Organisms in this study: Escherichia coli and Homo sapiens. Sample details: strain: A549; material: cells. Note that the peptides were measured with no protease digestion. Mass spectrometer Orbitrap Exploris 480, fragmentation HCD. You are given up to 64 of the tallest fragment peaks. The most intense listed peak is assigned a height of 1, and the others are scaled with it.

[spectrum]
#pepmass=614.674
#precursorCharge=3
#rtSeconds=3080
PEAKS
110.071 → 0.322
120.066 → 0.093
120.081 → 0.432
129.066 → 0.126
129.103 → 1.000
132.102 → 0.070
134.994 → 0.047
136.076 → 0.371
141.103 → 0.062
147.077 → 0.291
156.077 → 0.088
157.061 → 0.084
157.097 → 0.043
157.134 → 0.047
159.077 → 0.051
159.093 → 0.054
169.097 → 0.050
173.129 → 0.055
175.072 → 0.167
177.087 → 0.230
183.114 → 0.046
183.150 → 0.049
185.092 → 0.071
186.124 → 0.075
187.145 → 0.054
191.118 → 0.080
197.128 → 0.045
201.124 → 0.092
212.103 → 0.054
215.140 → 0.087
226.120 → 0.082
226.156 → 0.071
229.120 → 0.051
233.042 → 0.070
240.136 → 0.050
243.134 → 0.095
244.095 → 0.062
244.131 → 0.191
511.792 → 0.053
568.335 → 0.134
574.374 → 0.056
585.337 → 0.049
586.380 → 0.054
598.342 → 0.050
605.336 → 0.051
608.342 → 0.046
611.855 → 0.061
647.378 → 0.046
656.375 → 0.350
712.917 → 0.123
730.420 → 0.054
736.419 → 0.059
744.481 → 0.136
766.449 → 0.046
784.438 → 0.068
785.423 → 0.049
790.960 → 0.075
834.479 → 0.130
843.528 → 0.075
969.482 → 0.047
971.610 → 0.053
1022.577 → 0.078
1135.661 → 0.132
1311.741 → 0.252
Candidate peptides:
* SSSGVIPNEKIRNIGISA, 90%
Modified residues: none
Formula: C78H136N24O27
Calculated mass: 1841.0007 Da
Explained intensity: 30%
Bonds covered: 7 of 17
Ion assignments:
177.09,y2
730.42,y7
971.61,y9
1311.74,y12
656.38,y12^2
712.92,y13^2
790.96,y15^2
834.48,y16^2
175.07,b2
159.08,y2-H2O
157.06,b2-H2O
244.10,b3-H2O
147.08,a2
226.12,internal-SGV-H2O
244.13,internal-SGV